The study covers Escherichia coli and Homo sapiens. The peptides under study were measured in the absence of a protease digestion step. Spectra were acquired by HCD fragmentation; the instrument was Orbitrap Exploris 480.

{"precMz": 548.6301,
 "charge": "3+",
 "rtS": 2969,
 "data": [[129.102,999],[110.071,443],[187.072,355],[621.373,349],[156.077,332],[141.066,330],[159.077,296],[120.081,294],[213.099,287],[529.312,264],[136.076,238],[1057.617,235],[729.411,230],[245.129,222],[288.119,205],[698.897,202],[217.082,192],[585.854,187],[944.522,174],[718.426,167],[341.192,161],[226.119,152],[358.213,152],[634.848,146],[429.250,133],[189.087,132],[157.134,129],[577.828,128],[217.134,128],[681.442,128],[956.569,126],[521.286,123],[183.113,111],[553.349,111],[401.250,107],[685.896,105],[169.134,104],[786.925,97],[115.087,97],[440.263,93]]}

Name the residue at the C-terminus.
Histidine, H.

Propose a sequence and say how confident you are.
ADSEAITFQKLVKGH
Confidence: high
Alternatives: n/a

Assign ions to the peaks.
H immonium = 110.071, F immonium = 120.081, y1 = 156.077, a2 = 159.077, b2 = 187.072, internal SE-CO = 189.087, y2 = 213.099, internal SE = 217.082, internal SEA = 288.119, y3 = 341.192, y4 = 440.263, y9++ = 529.312, y5 = 553.349, y10++ = 585.854, y11++ = 621.373, y6 = 681.442, y12++ = 685.896, y13++ = 729.411, y14++ = 786.925, y8 = 956.569, y9 = 1057.617